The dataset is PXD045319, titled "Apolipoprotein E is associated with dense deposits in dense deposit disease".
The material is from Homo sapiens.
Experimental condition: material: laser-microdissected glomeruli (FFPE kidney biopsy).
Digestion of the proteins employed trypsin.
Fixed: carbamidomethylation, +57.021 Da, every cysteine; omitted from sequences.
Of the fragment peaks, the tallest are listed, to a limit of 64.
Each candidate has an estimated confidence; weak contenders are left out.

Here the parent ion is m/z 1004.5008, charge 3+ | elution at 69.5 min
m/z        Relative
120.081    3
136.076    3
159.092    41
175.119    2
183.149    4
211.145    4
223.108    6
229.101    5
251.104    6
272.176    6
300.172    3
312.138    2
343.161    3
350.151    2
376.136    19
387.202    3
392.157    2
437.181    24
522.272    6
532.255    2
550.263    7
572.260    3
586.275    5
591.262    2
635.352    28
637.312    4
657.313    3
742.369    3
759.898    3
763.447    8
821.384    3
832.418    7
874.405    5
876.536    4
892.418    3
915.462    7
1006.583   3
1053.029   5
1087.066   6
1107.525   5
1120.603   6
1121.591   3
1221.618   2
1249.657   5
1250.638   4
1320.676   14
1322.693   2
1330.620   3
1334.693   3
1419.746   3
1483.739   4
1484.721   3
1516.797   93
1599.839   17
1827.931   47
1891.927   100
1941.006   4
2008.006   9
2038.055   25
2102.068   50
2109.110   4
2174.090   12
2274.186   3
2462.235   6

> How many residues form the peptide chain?
It has 26 residues.

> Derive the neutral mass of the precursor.
3010.481 Da. Working: subtract the proton mass 1.00728 from the m/z, then multiply by 3.

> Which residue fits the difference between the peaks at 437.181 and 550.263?
Measured gap 113.082 versus residue mass 113.084: a match to leucine or isoleucine (L/I).

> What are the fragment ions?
{"y1 +R": 175.119, "y5": 635.352, "y6 +K": 763.447, "y7 +I": 876.536, "y9 +DE": 1120.603, "y10 +E": 1249.657, "y11 +A": 1320.676, "y12 +V": 1419.746, "y13 +P": 1516.797, "y14(2+) +M(ox)": 832.418, "y18": 2102.068, "y19(2+) +A": 1087.066, "y20 +T": 2274.186, "y22 +ST": 2462.235, "b2 +SY": 251.104, "b3 +W": 437.181, "b4 +L": 550.263, "b17": 1891.927, "y14-64": 1599.839, "y16-64": 1827.931, "y17-64": 1941.006, "y19-64": 2109.110, "b4-18": 532.255, "b7-18": 821.384, "b8-18": 892.418, "a2": 223.108, "a4": 522.272, "internal PL-28": 183.149, "internal PL": 211.145, "internal PM": 229.101, "internal WL-28": 272.176, "internal WL": 300.172, "internal YW": 350.151, "internal PMM(ox)": 376.136, "internal WLS": 387.202, "internal PMM(ox)PV": 572.260, "internal PLPMM(ox)": 586.275, "imm Y": 136.076, "imm W": 159.092}

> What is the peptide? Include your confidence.
SYWLSTTAPLPMM(ox)PVAEDEIKPYISR
ID confidence: 95%
Next best: none close

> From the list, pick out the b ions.
b2, b3, b4 and b17.

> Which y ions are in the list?
y1, y5, y6, y7, y9, y10, y11, y12, y13, y14, y18, y19, y20 and y22.